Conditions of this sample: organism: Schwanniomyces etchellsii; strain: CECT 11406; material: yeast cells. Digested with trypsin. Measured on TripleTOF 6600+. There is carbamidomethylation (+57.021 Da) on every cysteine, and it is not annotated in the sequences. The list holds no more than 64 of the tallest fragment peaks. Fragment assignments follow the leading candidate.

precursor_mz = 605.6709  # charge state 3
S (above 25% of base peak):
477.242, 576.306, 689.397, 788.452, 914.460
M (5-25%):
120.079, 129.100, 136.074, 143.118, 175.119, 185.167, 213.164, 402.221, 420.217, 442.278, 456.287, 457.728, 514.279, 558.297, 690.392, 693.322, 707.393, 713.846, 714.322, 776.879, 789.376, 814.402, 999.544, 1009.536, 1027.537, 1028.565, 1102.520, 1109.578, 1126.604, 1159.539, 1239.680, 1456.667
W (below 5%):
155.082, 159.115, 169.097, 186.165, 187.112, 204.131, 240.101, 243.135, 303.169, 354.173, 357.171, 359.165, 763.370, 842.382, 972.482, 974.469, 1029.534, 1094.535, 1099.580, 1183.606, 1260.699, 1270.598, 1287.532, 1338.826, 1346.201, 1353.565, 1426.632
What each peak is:
477.24	y5
689.40	y7
576.31	y6
788.45	y8
914.46	b8
1126.60	b10
420.22	y4
1027.54	b9
558.30	y6-H2O
457.73	b8^2
514.28	b9^2
1239.68	b11
175.12	y1
442.28	y9-H2O^2
999.54	a9
1009.54	b9-H2O
1109.58	b10-NH3
Top hit: LDKSQVNEIVLVGGSTR
Conf.: 0.80
Could also be: VDKSQINEIVLVGGSTR - 0.10
More than one sequence is compatible with the scan.